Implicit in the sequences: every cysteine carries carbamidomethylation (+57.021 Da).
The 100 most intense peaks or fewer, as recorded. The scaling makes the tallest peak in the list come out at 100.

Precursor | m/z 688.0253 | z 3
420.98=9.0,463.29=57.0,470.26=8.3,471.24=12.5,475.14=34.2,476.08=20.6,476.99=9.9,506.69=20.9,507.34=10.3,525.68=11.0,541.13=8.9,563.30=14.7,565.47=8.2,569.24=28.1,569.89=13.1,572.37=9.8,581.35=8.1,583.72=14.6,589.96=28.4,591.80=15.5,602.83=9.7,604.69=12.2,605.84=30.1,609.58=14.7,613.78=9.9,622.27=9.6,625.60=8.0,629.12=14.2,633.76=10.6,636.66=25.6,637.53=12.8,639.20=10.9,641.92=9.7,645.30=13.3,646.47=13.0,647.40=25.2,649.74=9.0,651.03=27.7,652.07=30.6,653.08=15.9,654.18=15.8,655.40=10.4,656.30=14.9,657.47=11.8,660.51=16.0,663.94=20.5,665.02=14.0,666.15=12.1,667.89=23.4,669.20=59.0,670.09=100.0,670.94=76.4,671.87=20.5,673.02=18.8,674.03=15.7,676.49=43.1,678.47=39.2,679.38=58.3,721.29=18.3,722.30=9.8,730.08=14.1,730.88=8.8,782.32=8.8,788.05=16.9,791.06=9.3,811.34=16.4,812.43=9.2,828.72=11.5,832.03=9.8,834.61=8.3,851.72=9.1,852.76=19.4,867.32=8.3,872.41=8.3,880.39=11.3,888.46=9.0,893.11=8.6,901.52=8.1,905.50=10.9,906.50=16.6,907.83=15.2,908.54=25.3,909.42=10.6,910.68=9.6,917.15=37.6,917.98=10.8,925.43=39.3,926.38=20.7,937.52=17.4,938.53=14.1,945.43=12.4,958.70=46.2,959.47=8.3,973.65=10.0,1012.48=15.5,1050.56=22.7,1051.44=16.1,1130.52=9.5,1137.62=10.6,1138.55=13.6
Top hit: TQVAGFLYGLSPQDNPQVK - very strong
PTMs: none
Calculated mass: 2061.0531 Da
Cleavages seen: 9 of 18
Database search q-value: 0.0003
Neutral mass: 2061.054 Da
Peak assignments: 471.24 [y4]; 925.43 [y8]; 463.29 [y8++]; 1012.48 [y9]; 563.30 [y10++]; 591.80 [y11++]; 730.08 [y13++]; 832.03 [y15++]; 917.15 [y17++]; 880.39 [b8]; 937.52 [b9]; 1050.56 [b10]; 1137.62 [b11]; 958.70 [b18++]; 926.38 [y8 isotope]; 1051.44 [b10 isotope]

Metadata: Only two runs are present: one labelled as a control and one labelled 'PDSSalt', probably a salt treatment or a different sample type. The protease used was trypsin. Precursor fragmentation: CID. Fragment tolerance: 0.5 m/z.